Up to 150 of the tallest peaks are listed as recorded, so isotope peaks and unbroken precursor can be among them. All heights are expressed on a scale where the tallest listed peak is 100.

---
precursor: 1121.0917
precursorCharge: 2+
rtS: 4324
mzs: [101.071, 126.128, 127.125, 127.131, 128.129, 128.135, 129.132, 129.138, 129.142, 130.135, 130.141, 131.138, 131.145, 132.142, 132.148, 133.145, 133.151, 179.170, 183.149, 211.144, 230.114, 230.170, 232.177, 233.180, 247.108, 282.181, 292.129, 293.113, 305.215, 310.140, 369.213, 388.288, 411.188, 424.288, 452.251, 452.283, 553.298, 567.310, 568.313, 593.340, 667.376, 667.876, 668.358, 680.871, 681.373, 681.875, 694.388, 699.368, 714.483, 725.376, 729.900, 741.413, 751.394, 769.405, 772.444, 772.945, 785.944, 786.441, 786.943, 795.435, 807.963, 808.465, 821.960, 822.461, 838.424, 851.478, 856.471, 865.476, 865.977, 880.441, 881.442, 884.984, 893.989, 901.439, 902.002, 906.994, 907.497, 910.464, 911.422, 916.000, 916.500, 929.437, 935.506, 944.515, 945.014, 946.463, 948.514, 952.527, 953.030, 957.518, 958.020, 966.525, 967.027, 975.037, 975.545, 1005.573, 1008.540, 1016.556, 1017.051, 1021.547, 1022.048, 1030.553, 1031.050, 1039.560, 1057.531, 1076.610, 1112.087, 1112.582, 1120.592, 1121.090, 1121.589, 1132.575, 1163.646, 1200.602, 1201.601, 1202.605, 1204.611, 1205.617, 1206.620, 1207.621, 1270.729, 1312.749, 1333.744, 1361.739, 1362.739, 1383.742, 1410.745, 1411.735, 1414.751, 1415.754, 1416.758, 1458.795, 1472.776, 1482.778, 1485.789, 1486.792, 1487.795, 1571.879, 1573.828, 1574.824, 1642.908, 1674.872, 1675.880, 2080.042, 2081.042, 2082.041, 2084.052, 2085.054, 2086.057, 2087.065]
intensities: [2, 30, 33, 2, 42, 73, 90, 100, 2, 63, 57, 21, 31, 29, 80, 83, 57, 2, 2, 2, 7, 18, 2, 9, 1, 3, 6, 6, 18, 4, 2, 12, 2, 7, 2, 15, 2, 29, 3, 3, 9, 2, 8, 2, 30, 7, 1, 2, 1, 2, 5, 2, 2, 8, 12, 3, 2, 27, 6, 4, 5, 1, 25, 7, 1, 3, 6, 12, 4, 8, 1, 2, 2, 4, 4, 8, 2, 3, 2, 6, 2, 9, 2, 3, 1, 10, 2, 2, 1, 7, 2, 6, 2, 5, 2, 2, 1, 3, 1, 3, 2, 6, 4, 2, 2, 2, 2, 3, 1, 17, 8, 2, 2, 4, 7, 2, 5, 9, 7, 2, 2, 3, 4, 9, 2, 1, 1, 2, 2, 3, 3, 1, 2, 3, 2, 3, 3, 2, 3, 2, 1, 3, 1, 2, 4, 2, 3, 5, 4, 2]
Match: (tmtpro)-FDTTC(cam)K(tmtpro)PLASTTQY - very strong, 99%
PTMs: a TMTpro tag on the N-terminus, carbamidomethylation on C5 and a TMTpro tag on K6
Precursor mass error: +2.0 ppm
Cleavages seen: 13 of 13
Organism: Homo sapiens
Cleavage: one end was not made by the enzyme
Peak labels:
m/z 101.071: imm Q
m/z 126.128: reporter
m/z 127.125: reporter
m/z 127.131: reporter
m/z 128.129: reporter
m/z 128.135: reporter
m/z 129.132: reporter
m/z 129.138: reporter
m/z 129.142: reporter
m/z 130.135: reporter
m/z 130.141: reporter
m/z 131.138: reporter
m/z 131.145: reporter
m/z 132.142: reporter
m/z 132.148: reporter
m/z 133.145: reporter
m/z 133.151: reporter
m/z 183.149: internal-PL-CO
m/z 211.144: internal-PL
m/z 230.114: internal-TQ
m/z 282.181: internal-PLA
m/z 292.129: y2-H2O+
m/z 293.113: y2-NH3+
m/z 305.215: whole tag
m/z 310.140: y2+
m/z 369.213: internal-PLAS
m/z 411.188: y3+
m/z 424.288: a1+
m/z 452.283: b1+
m/z 567.310: b2+
m/z 568.313: b2+ 13C
m/z 593.340: internal-C(cam)K(tmtpro)
m/z 668.358: b3+
m/z 694.388: internal-TC(cam)K(tmtpro)
m/z 714.483: internal-K(tmtpro)PLA
m/z 729.900: b7++
m/z 741.413: a4+
m/z 751.394: b4-H2O+
m/z 769.405: b4+
m/z 786.441: b8++
m/z 786.943: b8++ 13C
m/z 795.435: internal-TTC(cam)K(tmtpro)
m/z 821.960: b9++
m/z 822.461: b9++ 13C
m/z 856.471: b10-H2O++
m/z 865.476: b10++
m/z 865.977: b10++ 13C
m/z 880.441: y8+
m/z 881.442: y8+ 13C
m/z 901.439: a5+
m/z 906.994: b11-H2O++
m/z 907.497: b11-H2O++ 13C
m/z 911.422: b5-H2O+
m/z 916.000: b11++
m/z 916.500: b11++ 13C
m/z 929.437: b5+
m/z 957.518: b12-H2O++
m/z 958.020: b12-H2O++ 13C
m/z 966.525: b12++
m/z 967.027: b12++ 13C
m/z 1021.547: b13-H2O++
m/z 1022.048: b13-H2O++ 13C
m/z 1030.553: b13++
m/z 1031.050: b13++ 13C
m/z 1112.087: precursor-H2O++
m/z 1112.582: precursor-H2O++ 13C
m/z 1121.090: precursor++
m/z 1121.589: precursor++ 13C
m/z 1312.749: y9+
m/z 1333.744: a6+
m/z 1361.739: b6+
m/z 1362.739: b6+ 13C
m/z 1458.795: b7+
m/z 1472.776: y10+
m/z 1571.879: b8+
m/z 1573.828: y11+
m/z 1574.824: y11+ 13C
m/z 1642.908: b9+
m/z 1674.872: y12+
m/z 1675.880: y12+ 13C

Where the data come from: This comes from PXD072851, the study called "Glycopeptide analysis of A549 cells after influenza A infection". Sample conditions: organism: Homo sapiens; influenza A virus; strain: A549; material: cells; fraction: F14. The protease here was trypsin. The technique used to fragment the peptides was HCD.